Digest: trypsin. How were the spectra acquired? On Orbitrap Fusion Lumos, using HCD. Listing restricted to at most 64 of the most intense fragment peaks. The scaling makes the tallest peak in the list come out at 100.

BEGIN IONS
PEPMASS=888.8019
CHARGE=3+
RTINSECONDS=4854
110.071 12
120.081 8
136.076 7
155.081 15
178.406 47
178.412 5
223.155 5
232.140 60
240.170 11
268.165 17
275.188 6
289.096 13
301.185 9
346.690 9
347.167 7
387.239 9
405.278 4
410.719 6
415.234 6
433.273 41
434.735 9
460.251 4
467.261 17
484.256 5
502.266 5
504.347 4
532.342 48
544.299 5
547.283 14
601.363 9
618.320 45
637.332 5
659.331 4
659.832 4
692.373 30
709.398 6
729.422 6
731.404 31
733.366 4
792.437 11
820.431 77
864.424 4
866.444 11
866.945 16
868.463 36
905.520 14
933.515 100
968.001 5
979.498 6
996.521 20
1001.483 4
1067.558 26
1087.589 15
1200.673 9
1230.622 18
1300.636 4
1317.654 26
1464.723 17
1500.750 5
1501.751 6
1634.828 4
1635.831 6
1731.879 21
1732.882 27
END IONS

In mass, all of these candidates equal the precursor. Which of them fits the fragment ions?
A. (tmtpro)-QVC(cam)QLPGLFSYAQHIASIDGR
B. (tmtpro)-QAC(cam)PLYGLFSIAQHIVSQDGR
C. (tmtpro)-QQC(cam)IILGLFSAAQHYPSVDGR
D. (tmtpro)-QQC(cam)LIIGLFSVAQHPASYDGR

Final answer: A, (tmtpro)-QVC(cam)QLPGLFSYAQHIASIDGR. The b and y ion matches total 24 for A, 3 for B, 3 for C and 3 for D.

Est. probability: 99%
Fragment annotation:
110.07	imm. H
120.08	imm. F
136.08	imm. Y
155.08	PG internal
232.14	y2
268.17	LPG internal
289.10	C(cam)Q internal
347.17	y3
405.28	a1
415.23	PGLF internal
433.27	b1
434.74	y8^2
460.25	y4
502.27	PGLFS internal
504.35	a2
532.34	b2
547.28	y5
618.32	y6
659.33	y12^2
659.83	y12^2+i
692.37	b3
731.40	y7
792.44	a4
820.43	b4
866.44	y16^2
866.95	y16^2+i
868.46	y8
905.52	a5
933.52	b5
979.50	y9-NH3
996.52	y9
1067.56	y10
1087.59	b7
1200.67	b8
1230.62	y11
1300.64	y12-NH3
1317.65	y12
1464.72	y13
1634.83	y15
1635.83	y15+i
1731.88	y16
1732.88	y16+i